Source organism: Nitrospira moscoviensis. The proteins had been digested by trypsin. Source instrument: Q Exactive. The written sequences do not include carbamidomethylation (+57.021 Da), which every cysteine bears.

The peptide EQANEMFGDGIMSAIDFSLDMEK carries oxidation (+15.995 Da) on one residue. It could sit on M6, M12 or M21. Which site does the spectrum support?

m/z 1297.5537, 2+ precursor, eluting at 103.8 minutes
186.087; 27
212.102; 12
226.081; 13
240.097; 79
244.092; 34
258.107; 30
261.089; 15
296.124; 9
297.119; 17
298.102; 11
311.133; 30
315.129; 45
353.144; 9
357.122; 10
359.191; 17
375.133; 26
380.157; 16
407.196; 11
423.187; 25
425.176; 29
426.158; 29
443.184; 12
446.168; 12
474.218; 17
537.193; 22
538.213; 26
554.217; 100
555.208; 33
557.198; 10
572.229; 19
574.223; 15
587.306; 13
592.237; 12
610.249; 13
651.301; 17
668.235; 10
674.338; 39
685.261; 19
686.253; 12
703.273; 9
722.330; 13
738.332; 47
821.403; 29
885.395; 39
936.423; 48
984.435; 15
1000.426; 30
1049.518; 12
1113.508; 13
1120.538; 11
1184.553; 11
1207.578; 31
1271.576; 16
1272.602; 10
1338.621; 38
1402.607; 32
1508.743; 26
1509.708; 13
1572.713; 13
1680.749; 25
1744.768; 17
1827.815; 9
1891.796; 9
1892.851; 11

The modified site is M21, giving EQANEMFGDGIMSAIDFSLDM[Oxidation]EK. Judged by y6+ at 738.332, y7+ at 885.395 and y8+ at 1000.426, the fit is to M21 and not to M12. Compatible with y6+ at 738.332, y7+ at 885.395 and y12+ at 1402.607: M21. Not compatible: M6.

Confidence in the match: 99%
Peak annotations: 186.087 -> int. AN; 226.081 -> int. NE-H2O; 240.097 -> b2-H2O+; 244.092 -> int. NE; 258.107 -> b2+; 261.089 -> int. EM; 297.119 -> int. ANE-H2O; 311.133 -> b3-H2O+; 315.129 -> int. ANE; 357.122 -> int. NEM-H2O; 359.191 -> y3-CH4SO+; 375.133 -> int. NEM; 423.187 -> y3+; 425.176 -> b4-H2O+; 426.158 -> b4-NH3+; 443.184 -> b4+; 446.168 -> int. ANEM; 474.218 -> y4-CH4SO+; 538.213 -> y4+; 554.217 -> b5-H2O+; 555.208 -> b5-NH3+; 572.229 -> b5+; 651.301 -> y5+; 685.261 -> b6-H2O+; 686.253 -> b6-NH3+; 703.273 -> b6+; 738.332 -> y6+; 821.403 -> y7-CH4SO+; 885.395 -> y7+; 936.423 -> y8-CH4SO+; 1000.426 -> y8+; 1113.508 -> y9+; 1184.553 -> y10+; 1207.578 -> y11-CH4SO+; 1271.576 -> y11+; 1338.621 -> y12-CH4SO+; 1402.607 -> y12+; 1572.713 -> y14+; 1744.768 -> y16+